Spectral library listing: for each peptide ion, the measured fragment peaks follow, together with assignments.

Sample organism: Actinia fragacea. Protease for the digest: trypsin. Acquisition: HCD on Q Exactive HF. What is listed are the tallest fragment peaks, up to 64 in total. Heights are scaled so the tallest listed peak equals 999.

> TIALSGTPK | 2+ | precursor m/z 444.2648
• peak 101.072 85
• peak 102.056 41
• peak 110.072 46
• peak 116.071 40
• peak 120.081 85
• peak 127.087 31
• peak 129.103 244 y1-H2O+
• peak 130.087 48 y1-NH3+
• peak 136.076 40
• peak 141.103 136
• peak 142.123 32
• peak 143.118 56
• peak 147.113 96 y1+
• peak 157.134 58 IA-CO internal
• peak 159.077 43 GT internal
• peak 167.056 72
• peak 169.098 91
• peak 171.149 69
• peak 173.129 51 LS-CO internal
• peak 175.119 81
• peak 183.150 30
• peak 185.129 42 IA internal
• peak 185.165 116
• peak 187.145 999 a2+
• peak 201.124 42 LS internal
• peak 203.103 34
• peak 211.145 25
• peak 213.160 31
• peak 215.139 206 b2+
• peak 217.082 25
• peak 217.119 49
• peak 226.119 61
• peak 226.155 71 y2-H2O+
• peak 240.135 29
• peak 244.166 376 y2+
• peak 266.150 26
• peak 272.174 40
• peak 274.188 67
• peak 286.176 52 b3+
• peak 341.018 26
• peak 359.029 339
• peak 360.226 40
• peak 384.225 36 y4-H2O+
• peak 402.236 36 y4+
• peak 408.753 25
• peak 430.230 25
• peak 454.303 28
• peak 471.257 32 y5-H2O+
• peak 476.287 28
• peak 489.267 89 y5+
• peak 531.287 74
• peak 559.794 111
• peak 569.279 32
• peak 602.351 78 y6+
• peak 609.329 82
• peak 622.393 42
• peak 630.358 43
• peak 655.378 92 y7-H2O+
• peak 659.363 31
• peak 673.388 411 y7+
• peak 688.362 83
• peak 719.445 170
• peak 731.428 26
• peak 788.456 28
Match confidence: 99%